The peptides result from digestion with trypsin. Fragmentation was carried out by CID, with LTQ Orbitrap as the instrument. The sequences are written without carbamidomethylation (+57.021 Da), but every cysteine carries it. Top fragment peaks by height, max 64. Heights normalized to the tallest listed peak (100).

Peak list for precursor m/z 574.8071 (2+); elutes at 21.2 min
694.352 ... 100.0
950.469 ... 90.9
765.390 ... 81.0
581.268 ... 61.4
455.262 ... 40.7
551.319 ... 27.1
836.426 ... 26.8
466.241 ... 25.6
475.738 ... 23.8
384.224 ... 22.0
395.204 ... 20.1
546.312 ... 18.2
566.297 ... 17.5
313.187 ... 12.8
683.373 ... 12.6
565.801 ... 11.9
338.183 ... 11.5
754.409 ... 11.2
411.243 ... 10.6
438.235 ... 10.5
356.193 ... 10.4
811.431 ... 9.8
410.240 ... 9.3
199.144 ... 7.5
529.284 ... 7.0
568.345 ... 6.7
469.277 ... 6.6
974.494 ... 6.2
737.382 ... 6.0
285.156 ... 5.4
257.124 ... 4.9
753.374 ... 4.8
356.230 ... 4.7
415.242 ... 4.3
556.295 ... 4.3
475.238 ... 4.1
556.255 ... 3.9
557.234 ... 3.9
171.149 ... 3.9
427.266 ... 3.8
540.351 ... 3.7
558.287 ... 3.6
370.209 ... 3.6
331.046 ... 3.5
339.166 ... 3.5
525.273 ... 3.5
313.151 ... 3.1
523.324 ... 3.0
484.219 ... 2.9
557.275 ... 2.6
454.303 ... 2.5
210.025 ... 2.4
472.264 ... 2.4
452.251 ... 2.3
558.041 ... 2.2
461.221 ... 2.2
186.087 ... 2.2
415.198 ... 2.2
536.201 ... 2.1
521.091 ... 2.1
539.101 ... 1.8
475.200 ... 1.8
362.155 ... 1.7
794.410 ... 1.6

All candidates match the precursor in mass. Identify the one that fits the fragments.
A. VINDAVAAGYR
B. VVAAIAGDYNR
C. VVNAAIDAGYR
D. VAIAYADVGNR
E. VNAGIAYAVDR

Answer: C
b and y ions that find a matching peak: 8 for A, 6 for B, 19 for C, 2 for D and 5 for E.

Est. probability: 99%
Fragment annotation: a2 at 171.149 | int NA at 186.087 | b2 at 199.144 | int NAA at 257.124 | int VNA at 285.156 | b3 at 313.187 | y2 at 338.183 | y6-NH3²⁺ at 339.166 | int VNAA at 356.193 | a4 at 356.230 | int NAAI at 370.209 | b4 at 384.224 | y3 at 395.204 | a5 at 427.266 | b5-NH3 at 438.235 | b5 at 455.262 | y4 at 466.241 | y9²⁺ at 475.738 | y10²⁺ at 525.273 | a6 at 540.351 | b6-NH3 at 551.319 | p-H2O²⁺ at 565.801 | p-NH3²⁺ at 566.297 | b6 at 568.345 | y5 at 581.268 | b7 at 683.373 | y6 at 694.352 | b8-NH3 at 737.382 | b8 at 754.409 | y7 at 765.390 | b9-NH3 at 794.410 | b9 at 811.431 | y8 at 836.426 | y9 at 950.469 | b10 at 974.494